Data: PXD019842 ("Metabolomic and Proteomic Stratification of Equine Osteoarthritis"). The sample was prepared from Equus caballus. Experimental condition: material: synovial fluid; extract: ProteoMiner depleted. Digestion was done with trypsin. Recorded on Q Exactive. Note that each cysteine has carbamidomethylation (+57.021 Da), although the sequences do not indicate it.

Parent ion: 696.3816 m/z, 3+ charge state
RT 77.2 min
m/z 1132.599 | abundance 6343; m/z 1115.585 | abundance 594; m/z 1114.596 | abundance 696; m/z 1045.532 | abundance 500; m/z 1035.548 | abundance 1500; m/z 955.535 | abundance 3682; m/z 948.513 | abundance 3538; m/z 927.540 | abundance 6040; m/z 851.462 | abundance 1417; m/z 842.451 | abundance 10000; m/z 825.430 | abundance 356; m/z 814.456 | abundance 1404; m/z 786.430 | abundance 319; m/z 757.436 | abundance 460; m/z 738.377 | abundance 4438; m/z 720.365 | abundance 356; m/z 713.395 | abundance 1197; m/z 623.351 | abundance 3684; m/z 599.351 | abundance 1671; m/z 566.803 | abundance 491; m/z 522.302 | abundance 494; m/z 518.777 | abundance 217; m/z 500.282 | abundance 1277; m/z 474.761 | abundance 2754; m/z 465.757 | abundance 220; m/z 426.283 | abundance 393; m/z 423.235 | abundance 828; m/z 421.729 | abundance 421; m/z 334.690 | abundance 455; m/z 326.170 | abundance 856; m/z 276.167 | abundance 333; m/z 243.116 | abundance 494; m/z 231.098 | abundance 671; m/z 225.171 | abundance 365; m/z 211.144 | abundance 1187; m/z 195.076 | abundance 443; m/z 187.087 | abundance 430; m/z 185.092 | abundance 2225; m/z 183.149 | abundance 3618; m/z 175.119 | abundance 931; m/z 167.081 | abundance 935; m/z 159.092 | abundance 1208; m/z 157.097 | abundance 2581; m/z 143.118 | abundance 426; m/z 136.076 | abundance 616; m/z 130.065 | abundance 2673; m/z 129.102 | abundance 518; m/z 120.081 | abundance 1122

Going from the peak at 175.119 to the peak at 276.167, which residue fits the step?
With a residue mass of 101.048, threonine (T) matches the gap of 101.048.

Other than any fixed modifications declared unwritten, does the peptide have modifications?
The answer is no.

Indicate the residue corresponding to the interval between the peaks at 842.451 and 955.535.
The gap amounts to 113.084; the matching residue is leucine or isoleucine (L/I) at residue mass 113.084.

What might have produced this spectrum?
RITEVWGIPSPIDTVFTR
Probability correct: 99%

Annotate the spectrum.
* 175.119 = y1
* 276.167 = y2
* 423.235 = y3
* 522.302 = y4
* 623.351 = y5
* 738.377 = y6
* 851.462 = y7
* 948.513 = y8
* 474.761 = y8(2+)
* 1035.548 = y9
* 1132.599 = y10
* 566.803 = y10(2+)
* 500.282 = b4
* 599.351 = b5
* 842.451 = b7
* 421.729 = b7(2+)
* 955.535 = b8
* 720.365 = y6-H2O
* 465.757 = y8-H2O(2+)
* 1114.596 = y10-H2O
* 825.430 = b7-NH3
* 814.456 = a7
* 927.540 = a8
* 157.097 = int. PS-CO
* 167.081 = int. PS-H2O
* 183.149 = int. IP-CO
* 185.092 = int. PS
* 211.144 = int. IP
* 231.098 = int. TE
* 326.170 = int. PID
* 120.081 = imm F
* 159.092 = imm W

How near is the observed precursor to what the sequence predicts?
By calculation the m/z is 696.3810, which means an error of +0.9 ppm.

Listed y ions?
y1, y2, y3, y4, y5, y6, y7, y8, y9 and y10.